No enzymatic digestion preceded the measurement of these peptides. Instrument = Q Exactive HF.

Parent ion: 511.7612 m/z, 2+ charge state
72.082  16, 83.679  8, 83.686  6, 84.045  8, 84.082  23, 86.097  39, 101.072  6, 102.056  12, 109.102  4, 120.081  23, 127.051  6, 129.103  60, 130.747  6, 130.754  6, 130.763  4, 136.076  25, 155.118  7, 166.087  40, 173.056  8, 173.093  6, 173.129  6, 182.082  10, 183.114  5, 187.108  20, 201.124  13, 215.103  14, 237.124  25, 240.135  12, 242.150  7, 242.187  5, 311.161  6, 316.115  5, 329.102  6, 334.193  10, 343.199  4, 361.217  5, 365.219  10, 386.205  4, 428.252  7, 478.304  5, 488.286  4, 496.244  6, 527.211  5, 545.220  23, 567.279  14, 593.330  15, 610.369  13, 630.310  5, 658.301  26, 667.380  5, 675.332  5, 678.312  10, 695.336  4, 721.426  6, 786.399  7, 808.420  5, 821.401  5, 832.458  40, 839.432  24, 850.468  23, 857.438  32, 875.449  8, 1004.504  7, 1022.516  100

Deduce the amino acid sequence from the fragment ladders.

Converting the precursor at m/z 511.7612 (2+) to neutral mass gives 1021.508 Da.

y series, read from the C-terminus, beginning at water plus a proton (19.018):
y1 166.087: +147.069 = F
y2 237.124: +71.037 = A
y3 365.219: +128.095 = K
y4 478.304: +113.085 = L/I
y5 593.330: +115.026 = D
y6 721.426: +128.096 = K
y7 850.468: +129.042 = E
Gap between the last y ion and the whole peptide (MH+): 172.05 = a gap that may be D + G (this step gives no order)

Beginning at a proton (1.007), read the b ions from the N-terminus:
b2 173.056: +172.049 = a gap that may be D + G (this step gives no order)
b? 545.220: +372.164 = maybe W + W
b? 658.301: +113.081 = L/I
b? 786.399: +128.098 = K
b? 857.438: +71.039 = A
Delta mass, final b ion to full peptide (MH+ minus water): 147.07 = F

Result: {172.049}EKDLKAF, incomplete where a mass is shown. L = Leu or Ile.

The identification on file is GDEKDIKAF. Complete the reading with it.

172.049 Da is GD, whose residues add up to 172.048.
The peptide's calculated mass is 1021.508 Da.

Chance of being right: 99%
Ions assigned: 166.09: y1, 237.12: y2, 365.22: y3, 478.30: y4, 593.33: y5, 721.43: y6, 361.22: y6^2, 850.47: y7, 173.06: b2, 545.22: b5, 658.30: b6, 786.40: b7, 857.44: b8, 832.46: y7-18, 527.21: b5-18, 839.43: b8-18, 630.31: a6, 1022.52: precursor, 242.19: int IK, 428.25: int DIKA, 84.05: immonium E-18, 84.08: immonium K-17, 86.10: immonium L/I, 102.06: immonium E, 120.08: immonium F